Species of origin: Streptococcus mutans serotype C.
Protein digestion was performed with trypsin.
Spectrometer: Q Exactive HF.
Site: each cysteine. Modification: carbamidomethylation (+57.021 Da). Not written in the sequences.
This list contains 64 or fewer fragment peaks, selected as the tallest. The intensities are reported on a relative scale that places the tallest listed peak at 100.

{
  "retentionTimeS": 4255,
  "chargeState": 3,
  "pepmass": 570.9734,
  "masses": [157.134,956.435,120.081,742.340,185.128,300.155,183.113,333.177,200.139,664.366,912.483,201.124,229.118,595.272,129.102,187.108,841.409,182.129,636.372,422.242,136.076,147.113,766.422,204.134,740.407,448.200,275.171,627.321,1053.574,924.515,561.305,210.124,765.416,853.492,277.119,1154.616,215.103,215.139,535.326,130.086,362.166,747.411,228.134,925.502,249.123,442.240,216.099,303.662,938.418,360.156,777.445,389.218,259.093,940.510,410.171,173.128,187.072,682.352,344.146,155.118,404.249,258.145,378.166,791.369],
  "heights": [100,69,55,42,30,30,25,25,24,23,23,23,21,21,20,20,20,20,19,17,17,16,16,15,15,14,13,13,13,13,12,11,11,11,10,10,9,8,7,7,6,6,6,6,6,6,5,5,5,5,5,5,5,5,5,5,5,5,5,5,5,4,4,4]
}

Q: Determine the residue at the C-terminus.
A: Lysine [K].

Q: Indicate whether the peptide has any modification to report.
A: No, there is none to report.

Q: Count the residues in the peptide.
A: Length: 17 residues.

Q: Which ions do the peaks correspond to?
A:
y1 +K: 147.113
y4 +SHA: 442.240
y6 +NA: 627.321
y7 +L: 740.407
y8 +L: 853.492
y10 +EA: 1053.574
y11 +T: 1154.616
b2 +VE: 229.118
y1-H2O: 129.102
y1-NH3: 130.086
y2-H2O: 200.139
a2: 201.124
a3: 258.145

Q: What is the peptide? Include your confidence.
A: VEGASLTEALLNASHAK (confidence 99%)
Likely co-fragmented peptide: AIDVFFDGEK/2 at m/z 570.78, with b2 185.128, b3 300.155, y3 333.177, y4 448.200, y5 595.272, y6 742.340, y7 841.409, y8 956.435